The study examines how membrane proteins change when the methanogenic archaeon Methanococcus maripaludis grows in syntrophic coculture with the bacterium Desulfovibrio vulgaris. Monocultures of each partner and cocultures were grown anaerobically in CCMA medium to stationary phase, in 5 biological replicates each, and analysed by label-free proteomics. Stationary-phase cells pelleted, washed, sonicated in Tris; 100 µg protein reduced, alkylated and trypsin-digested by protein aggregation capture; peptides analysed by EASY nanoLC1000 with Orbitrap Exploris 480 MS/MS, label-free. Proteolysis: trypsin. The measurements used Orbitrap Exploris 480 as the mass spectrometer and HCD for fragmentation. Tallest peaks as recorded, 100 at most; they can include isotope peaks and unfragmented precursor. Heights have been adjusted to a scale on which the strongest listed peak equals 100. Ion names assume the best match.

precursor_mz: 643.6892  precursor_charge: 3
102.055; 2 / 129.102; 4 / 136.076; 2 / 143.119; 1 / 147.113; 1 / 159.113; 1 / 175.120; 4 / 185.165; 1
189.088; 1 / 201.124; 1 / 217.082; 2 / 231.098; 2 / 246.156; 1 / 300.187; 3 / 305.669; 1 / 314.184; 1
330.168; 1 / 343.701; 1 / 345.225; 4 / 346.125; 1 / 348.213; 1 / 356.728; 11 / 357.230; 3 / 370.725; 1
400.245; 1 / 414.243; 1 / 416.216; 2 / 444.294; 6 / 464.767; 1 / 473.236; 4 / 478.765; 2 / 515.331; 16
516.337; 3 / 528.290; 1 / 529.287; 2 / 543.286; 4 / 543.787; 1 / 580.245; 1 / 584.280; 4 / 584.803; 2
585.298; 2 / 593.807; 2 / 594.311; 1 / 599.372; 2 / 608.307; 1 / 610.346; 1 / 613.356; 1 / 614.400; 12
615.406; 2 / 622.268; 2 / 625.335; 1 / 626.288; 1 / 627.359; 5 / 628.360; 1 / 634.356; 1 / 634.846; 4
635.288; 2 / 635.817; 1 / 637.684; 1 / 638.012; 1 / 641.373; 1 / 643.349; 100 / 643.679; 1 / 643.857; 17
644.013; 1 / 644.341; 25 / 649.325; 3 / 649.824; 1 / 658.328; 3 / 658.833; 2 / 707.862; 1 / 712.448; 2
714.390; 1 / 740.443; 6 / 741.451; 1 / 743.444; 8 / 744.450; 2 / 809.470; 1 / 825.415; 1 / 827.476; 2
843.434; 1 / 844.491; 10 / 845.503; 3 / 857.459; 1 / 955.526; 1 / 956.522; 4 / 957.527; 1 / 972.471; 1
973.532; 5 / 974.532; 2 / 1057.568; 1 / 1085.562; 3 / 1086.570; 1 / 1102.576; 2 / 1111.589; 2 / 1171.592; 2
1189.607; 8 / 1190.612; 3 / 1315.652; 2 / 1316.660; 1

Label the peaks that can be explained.
175.120 [y1] | 246.156 [y2] | 345.225 [y3] | 444.294 [y4] | 515.331 [y5] | 614.400 [y6] | 743.444 [y7] | 844.491 [y8] | 973.532 [y9] | 1102.576 [y10] | 1189.607 [y11] | 414.243 [b3] | 528.290 [b4] | 627.359 [b5] | 314.184 [b5++] | 740.443 [b6] | 370.725 [b6++] | 827.476 [b7] | 956.522 [b8] | 478.765 [b8++] | 1085.562 [b9] | 543.286 [b9++] | 593.807 [b10++] | 1315.652 [b11] | 658.328 [b11++] | 707.862 [b12++] | 955.526 [y9-H2O] | 1171.592 [y11-H2O] | 305.669 [b5-NH3++] | 809.470 [b7-H2O] | 584.803 [b10-H2O++] | 649.325 [b11-H2O++] | 712.448 [a6] | 1057.568 [a9] | 637.684 [prec-H2O+++] | 189.088 [internal-SE-CO] | 201.124 [internal-IS] | 217.082 [internal-SE] | 231.098 [internal-ET] | 330.168 [internal-ISE] | 346.125 [internal-SEE] | 102.055 [immonium E] | 516.337 [y5 M+1] | 543.787 [b9++ M+1] | 594.311 [b10++ M+1] | 615.406 [y6 M+1] | 628.360 [b5 M+1] | 649.824 [b11-H2O++ M+1] | 658.833 [b11++ M+1] | 741.451 [b6 M+1] | 744.450 [y7 M+1] | 957.527 [b8 M+1] | 974.532 [y9 M+1] | 1086.570 [b9 M+1] | 1190.612 [y11 M+1] | 1316.660 [b11 M+1]

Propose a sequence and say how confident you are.
RKENVISEETEVAVVAR
How sure: almost certain
Other candidates: none found